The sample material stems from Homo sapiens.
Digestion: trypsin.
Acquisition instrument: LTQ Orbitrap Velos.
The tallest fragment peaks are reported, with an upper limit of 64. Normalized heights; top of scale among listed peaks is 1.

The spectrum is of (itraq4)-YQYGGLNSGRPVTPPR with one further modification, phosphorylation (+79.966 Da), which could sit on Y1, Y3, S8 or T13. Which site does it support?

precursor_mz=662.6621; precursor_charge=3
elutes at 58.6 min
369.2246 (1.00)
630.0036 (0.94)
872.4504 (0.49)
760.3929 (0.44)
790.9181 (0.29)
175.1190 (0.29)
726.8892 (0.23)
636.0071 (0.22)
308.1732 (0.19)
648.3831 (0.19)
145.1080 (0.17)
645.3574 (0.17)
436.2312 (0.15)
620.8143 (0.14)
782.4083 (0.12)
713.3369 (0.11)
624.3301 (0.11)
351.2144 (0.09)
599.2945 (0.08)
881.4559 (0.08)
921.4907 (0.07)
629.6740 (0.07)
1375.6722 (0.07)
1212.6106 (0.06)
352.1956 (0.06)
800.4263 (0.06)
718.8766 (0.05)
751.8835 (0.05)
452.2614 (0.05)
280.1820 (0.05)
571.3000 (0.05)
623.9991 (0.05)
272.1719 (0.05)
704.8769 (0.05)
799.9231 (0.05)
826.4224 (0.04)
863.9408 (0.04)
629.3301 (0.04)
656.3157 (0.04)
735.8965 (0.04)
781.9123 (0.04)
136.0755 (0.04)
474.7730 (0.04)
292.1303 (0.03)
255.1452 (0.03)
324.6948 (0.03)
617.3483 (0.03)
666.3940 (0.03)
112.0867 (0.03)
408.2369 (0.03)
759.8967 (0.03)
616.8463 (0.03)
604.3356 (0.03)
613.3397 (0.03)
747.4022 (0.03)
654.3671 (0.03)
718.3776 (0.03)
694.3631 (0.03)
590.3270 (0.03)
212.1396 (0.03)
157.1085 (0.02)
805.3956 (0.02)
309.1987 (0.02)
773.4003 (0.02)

The ions b10++ at 620.8143 and b12++ at 718.8766 fit T13 and not S8. The modification must be on T13, not on Y3, to fit b3 at 599.2945, b10++ at 620.8143 and b5 at 713.3369. b1 at 308.1732, b2 at 436.2312 and b10++ at 620.8143 will fit T13 but will not fit Y1. The modification is placed on T13, which gives (itraq4)-YQYGGLNSGRPVT(ph)PPR.

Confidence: near certain
Annotation:
mz,ion
175.1190,y1
272.1719,y2
369.2246,y3
308.1732,b1
436.2312,b2
599.2945,b3
656.3157,b4
713.3369,b5
826.4224,b6
620.8143,b10++
718.8766,b12++
157.1085,y1-H2O
255.1452,y2-NH3
351.2144,y3-H2O
352.1956,y3-NH3
452.2614,y4-H3PO4
648.3831,y6-H3PO4
324.6948,y6-H3PO4++
474.7730,y9-H3PO4++
616.8463,y12-H3PO4++
645.3574,y13-H3PO4++
726.8892,y14-H3PO4++
790.9181,y15-H3PO4++
760.3929,b13-H3PO4++
408.2369,a2
571.3000,a3
630.0036,prec-H3PO4+++
292.1303,internal QY
112.0867,imm. R-NH3
136.0755,imm. Y
145.1080,tag ion
617.3483,y12-H3PO4++ isotope